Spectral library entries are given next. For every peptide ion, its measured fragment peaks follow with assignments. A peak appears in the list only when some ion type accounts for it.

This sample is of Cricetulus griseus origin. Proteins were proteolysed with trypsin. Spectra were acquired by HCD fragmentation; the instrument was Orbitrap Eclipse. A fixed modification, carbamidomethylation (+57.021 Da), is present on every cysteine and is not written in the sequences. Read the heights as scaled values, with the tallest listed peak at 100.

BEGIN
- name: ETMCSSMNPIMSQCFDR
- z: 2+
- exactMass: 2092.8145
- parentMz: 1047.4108
175.119 : 10 <y1>;
231.098 : 4 <b2>;
290.146 : 4 <y2>;
344.127 : 9 <b3-18>;
437.220 : 3 <y3>;
504.155 : 8 <b4-18>;
597.247 : 8 <y4>;
678.223 : 5 <b6-18>;
725.306 : 10 <y5>;
812.333 : 35 <y6>;
926.359 : 4 <y7-17>;
943.372 : 32 <y7>;
1056.467 : 7 <y8>;
1153.510 : 100 <y9>;
1267.549 : 42 <y10>;
1398.593 : 16 <y11>;
1485.636 : 19 <y12>;
1572.670 : 19 <y13>;
1732.710 : 9 <y14>
END
Confidence: secure, 99%

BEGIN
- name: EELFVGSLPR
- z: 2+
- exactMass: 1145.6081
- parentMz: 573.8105
120.081 : 100 <immonium F>;
175.120 : 17 <y1>;
259.093 : 32 <b2>;
529.307 : 75 <y5>;
628.374 : 53 <y6>;
775.442 : 31 <y7>
END
Confidence: secure, 99%

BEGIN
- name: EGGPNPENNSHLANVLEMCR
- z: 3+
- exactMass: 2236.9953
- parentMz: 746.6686
175.118 : 15 <y1>;
212.102 : 29 <int. PN>;
227.102 : 9 <int. PE>;
269.124 : 16 <int. GPN>;
438.163 : 8 <b5-17>;
455.188 : 12 <b5>;
466.189 : 7 <y3>;
595.229 : 11 <y4>;
708.316 : 22 <y5>;
779.366 : 10 <y13^2>;
807.386 : 7 <y6>;
883.902 : 16 <y15-17^2>;
892.414 : 100 <y15^2>;
909.370 : 10 <b9>;
910.382 : 11 <b9 13C>;
921.420 : 16 <y7>;
949.434 : 10 <y16^2>;
992.467 : 25 <y8>;
1105.546 : 12 <y9>;
1242.617 : 8 <y10>
END
Confidence: secure, 99%

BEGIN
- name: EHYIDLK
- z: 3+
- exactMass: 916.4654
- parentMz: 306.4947
102.055 : 9 <a1>;
110.072 : 10 <immonium H>;
129.102 : 86 <y1-18>;
130.086 : 50 <y1-17>;
136.075 : 50 <immonium Y>;
147.112 : 100 <y1>;
242.186 : 7 <y2-18>;
249.098 : 72 <b2-18>;
260.196 : 44 <y2>;
267.108 : 34 <b2>;
357.213 : 16 <y3-18>;
375.225 : 34 <y3>;
377.184 : 10 <b6-18^2>;
412.161 : 38 <b3-18>;
430.175 : 40 <b3>
END
Confidence: probable, 95%